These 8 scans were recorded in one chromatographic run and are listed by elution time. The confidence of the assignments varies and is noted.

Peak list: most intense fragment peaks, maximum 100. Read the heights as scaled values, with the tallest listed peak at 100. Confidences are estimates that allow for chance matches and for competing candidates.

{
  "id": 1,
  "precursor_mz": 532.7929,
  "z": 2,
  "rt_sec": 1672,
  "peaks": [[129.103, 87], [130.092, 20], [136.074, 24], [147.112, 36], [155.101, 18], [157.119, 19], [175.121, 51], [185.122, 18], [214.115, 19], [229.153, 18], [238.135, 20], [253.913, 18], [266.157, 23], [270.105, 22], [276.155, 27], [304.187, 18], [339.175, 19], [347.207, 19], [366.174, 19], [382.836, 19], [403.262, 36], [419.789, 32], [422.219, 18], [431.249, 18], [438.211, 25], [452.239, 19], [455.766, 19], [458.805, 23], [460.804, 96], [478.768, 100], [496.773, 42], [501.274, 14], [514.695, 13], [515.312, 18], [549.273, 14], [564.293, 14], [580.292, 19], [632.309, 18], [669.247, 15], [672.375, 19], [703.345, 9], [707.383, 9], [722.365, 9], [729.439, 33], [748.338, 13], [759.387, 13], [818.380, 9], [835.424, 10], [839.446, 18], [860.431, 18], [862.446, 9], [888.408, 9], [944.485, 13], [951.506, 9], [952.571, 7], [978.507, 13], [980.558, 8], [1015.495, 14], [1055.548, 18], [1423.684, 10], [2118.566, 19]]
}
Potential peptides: not identified

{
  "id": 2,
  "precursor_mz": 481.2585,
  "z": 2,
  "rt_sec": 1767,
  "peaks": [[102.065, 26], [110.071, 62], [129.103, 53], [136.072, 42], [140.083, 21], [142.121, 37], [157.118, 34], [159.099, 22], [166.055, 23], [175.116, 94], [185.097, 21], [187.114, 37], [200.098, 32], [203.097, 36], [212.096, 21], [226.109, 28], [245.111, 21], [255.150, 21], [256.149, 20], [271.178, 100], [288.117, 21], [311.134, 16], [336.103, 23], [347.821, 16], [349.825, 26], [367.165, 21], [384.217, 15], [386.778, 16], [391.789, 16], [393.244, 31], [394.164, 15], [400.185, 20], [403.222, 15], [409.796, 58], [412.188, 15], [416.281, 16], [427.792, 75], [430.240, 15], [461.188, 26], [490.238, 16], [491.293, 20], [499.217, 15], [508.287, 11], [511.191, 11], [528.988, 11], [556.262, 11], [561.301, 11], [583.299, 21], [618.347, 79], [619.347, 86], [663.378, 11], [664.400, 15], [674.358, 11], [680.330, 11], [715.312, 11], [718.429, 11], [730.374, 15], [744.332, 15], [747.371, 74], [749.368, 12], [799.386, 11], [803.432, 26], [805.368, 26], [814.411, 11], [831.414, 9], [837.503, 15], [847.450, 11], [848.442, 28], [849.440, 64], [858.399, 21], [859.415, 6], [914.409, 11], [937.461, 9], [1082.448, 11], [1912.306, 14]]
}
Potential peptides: unknown

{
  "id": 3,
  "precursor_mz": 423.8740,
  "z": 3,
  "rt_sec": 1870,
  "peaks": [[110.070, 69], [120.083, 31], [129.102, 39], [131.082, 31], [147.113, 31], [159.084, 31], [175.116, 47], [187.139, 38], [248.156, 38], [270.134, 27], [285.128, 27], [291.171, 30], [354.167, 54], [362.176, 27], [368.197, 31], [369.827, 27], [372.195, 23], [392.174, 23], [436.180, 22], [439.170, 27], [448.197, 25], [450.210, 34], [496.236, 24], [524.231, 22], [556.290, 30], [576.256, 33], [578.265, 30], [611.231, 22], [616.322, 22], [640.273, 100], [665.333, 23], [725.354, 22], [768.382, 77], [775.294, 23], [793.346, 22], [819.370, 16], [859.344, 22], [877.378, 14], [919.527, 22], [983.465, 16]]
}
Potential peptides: no reliable match

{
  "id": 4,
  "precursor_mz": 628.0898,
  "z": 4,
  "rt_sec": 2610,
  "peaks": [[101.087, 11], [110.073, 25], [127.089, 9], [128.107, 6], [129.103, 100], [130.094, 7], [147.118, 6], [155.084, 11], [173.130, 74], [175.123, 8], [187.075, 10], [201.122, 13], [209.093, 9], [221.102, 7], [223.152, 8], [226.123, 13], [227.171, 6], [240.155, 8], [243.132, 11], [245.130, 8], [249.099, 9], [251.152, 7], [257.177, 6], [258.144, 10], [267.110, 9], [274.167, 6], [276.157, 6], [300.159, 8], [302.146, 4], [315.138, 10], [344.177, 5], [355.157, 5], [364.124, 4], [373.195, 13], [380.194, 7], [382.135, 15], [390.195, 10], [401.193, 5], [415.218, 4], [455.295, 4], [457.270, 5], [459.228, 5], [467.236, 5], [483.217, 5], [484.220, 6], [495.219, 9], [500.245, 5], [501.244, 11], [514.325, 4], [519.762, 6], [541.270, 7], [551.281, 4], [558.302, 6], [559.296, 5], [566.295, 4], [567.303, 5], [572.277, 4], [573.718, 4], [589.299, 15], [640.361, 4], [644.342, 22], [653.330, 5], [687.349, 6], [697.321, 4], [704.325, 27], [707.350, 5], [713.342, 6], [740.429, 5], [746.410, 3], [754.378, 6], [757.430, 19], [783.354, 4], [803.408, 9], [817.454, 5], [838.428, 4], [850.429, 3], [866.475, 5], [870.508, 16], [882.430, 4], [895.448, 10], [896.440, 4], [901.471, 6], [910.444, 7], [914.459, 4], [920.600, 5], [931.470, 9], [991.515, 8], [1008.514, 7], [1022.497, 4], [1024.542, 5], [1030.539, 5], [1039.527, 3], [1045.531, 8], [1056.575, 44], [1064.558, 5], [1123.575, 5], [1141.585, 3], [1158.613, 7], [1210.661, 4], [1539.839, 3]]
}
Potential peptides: no peptide assigned

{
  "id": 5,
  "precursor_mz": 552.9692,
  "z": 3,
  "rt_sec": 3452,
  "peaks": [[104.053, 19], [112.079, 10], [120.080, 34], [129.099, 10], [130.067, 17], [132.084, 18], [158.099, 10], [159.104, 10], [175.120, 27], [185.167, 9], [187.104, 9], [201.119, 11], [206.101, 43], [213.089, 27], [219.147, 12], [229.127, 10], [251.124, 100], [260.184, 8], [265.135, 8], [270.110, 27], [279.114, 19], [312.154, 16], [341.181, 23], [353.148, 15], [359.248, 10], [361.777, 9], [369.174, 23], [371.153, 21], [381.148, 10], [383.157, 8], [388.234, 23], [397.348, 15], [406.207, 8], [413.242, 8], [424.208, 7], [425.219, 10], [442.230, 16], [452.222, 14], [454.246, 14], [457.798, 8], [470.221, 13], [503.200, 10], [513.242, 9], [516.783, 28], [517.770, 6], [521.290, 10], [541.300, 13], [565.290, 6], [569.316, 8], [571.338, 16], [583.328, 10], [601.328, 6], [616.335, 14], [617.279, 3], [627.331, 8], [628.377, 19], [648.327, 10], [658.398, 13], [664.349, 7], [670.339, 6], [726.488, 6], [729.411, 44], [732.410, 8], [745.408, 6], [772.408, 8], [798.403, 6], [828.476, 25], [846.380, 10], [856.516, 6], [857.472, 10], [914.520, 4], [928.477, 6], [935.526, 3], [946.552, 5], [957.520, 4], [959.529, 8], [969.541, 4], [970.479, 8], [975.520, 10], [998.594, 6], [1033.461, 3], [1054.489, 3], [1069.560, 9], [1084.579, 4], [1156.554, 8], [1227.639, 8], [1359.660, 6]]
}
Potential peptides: {"ISVLIREDDLDAAAR": "low, 40%", "other": "low, 60%"}
Fragment assignments:
175.12 → y1
229.13 → y2-NH3
388.23 → y4
521.29 → b9++
569.32 → b10-NH3++
616.34 → y6
670.34 → y12-H2O++
772.41 → y14++
846.38 → y8

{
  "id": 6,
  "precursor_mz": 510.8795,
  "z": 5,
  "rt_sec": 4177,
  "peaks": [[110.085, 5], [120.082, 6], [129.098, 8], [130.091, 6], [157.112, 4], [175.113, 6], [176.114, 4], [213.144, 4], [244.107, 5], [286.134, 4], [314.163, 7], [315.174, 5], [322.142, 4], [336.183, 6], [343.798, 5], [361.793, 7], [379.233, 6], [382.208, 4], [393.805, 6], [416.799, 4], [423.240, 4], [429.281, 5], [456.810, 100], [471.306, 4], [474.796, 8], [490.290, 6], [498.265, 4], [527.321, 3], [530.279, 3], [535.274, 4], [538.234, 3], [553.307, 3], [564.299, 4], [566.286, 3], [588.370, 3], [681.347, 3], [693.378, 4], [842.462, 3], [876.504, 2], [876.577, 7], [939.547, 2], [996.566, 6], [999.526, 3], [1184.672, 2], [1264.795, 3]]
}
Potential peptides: {"GVLEMAELVAINKADGPNEKPAKR": "low, 60%", "other": "low, 40%"}
Fragment assignments:
471.31 → y4
939.55 → y8
996.57 → y9

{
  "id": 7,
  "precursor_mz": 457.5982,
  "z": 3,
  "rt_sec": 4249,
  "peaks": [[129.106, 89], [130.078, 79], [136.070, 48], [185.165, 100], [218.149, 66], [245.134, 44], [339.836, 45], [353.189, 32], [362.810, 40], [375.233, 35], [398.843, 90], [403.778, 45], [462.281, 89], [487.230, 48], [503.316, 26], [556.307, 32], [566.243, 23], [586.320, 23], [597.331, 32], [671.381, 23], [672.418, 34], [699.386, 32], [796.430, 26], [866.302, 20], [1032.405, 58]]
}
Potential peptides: {"LVDKGWPIPFAK": "low, 55%", "other": "low, 45%"}
Fragment assignments:
185.17 → a2
218.15 → y2
487.23 → internal DKGW
672.42 → y6
699.39 → b6
796.43 → b7

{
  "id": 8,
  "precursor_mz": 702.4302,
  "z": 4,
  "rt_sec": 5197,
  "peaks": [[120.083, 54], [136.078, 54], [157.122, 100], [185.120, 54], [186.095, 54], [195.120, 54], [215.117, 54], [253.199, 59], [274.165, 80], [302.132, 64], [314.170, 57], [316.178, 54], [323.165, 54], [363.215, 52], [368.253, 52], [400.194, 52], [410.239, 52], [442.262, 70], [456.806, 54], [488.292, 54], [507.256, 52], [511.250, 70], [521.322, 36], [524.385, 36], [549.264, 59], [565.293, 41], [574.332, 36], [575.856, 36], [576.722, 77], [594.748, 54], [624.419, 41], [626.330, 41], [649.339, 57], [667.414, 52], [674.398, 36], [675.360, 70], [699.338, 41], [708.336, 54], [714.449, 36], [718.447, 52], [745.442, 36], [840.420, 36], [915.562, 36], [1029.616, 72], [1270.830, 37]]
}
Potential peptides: unidentified

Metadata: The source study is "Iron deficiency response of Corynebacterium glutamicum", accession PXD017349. Source species: Corynebacterium glutamicum ATCC 13032. The study examines how the soil bacterium Corynebacterium glutamicum adjusts its proteome to iron limitation during growth in glucose minimal medium. Wild-type cells were grown with regular (36 µM) or low (1 µM) iron in biological triplicates, with technical replicates, and harvested in late exponential phase. They were analysed by shotgun nanoLC-MS/MS and SWATH-MS quantification. Proteins were cut into peptides with trypsin. Acquired on TripleTOF 6600.